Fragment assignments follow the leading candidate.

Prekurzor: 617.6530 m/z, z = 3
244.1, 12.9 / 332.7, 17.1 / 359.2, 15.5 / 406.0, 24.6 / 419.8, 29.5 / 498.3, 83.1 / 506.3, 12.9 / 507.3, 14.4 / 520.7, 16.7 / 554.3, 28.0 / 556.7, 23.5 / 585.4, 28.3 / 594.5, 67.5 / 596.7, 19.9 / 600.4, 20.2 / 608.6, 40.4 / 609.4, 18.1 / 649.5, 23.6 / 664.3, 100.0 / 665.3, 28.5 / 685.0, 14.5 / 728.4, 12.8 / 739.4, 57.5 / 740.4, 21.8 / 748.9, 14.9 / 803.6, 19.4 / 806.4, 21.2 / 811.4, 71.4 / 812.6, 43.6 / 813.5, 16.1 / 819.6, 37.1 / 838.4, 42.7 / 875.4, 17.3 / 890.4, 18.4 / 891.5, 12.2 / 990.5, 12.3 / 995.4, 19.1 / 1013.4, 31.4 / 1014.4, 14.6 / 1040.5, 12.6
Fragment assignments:
664.3,y6
332.7,y6^2
811.4,y7
1013.4,y8
507.3,y8^2
556.7,y9^2
649.5,y11^2
685.0,y12^2
748.9,y13^2
554.3,b5
739.4,b7
838.4,b8
419.8,b8^2
1040.5,b9
520.7,b9^2
594.5,b10^2
995.4,y8-H2O
498.3,y8-H2O^2
585.4,b10-H2O^2
665.3,y6 iso1
740.4,b7 iso1
812.6,y7 iso1
1014.4,y8 iso1
Top hit: IIQQAGQVW[+15.9949]FPDSAFK (good)
Modifications: oxidation on W9
Chemical formula: C87H127N21O24
Monoisotopic mass: 1849.9363 Da
Precursor mass error: +0.5 ppm
Backbone bonds with an ion: 7 of 15
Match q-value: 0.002
Species: Homo sapiens
Neutral mass: 1849.937 Da
Order not fixed by the main ion series: I1-Q3, G6-Q7, P11-K16

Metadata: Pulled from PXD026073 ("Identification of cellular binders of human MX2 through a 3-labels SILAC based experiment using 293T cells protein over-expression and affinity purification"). Taxonomy: Homo sapiens. Recorded for this sample: strain: 293T; material: cell lysate; extract: streptavidin affinity purification. The digestion used trypsin. Instrument | LTQ Orbitrap Velos. Fragment masses are of low resolution, good to about 0.5 m/z.